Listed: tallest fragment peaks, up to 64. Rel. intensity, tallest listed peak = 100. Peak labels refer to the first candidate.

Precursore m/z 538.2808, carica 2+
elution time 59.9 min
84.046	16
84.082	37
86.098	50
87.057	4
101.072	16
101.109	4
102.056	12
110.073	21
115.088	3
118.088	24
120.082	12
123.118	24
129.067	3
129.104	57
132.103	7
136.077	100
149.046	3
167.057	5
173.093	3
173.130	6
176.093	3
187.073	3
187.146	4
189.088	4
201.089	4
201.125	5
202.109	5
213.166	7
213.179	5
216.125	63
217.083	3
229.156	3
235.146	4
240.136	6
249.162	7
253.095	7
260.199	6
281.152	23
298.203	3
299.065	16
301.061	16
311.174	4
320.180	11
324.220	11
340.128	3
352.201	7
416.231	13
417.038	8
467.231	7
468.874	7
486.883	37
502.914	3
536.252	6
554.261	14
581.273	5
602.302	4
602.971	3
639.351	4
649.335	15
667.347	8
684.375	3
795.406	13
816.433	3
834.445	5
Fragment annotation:
* 136.08 = immonium Y
* 86.10 = immonium L/I
* 118.09 = y1
* 281.15 = y2
* 110.07 = immonium H
* 84.05 = immonium Q-NH3
* 101.07 = immonium Q
* 649.34 = b6-H2O
* 554.26 = b5
* 795.41 = b7
* 667.35 = b6
* 352.20 = b3
* 467.23 = b4
* 536.25 = b5-H2O
* 639.35 = a6
* 187.15 = a2
* 340.13 = int HDS
Assignment: TIHDSIQYV
Confidence: very strong, 99%
Molecular formula: C48H74N12O16
Monoisotopic mass: 1074.5346 Da
Bond coverage: 6 of 8
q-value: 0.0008
Protein: Glypican-3 (GPC3, P51654)
Location: 326-334
Taxon: Homo sapiens
Residues whose order the peaks leave open: T1-H3

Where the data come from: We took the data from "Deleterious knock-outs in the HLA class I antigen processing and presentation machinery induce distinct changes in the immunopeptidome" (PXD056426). The sample analysed here came from Homo sapiens. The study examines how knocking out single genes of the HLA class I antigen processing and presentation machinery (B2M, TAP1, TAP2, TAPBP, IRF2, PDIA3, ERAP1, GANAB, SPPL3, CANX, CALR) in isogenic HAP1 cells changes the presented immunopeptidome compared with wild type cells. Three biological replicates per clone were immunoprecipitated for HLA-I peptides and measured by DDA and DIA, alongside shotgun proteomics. Sample details: strain: HAP1; material: cultured cells; extract: HLA class I immunopeptides (W6/32 immunoprecipitation). Protease: none. Fragmentation by HCD; spectra measured on Q Exactive HF.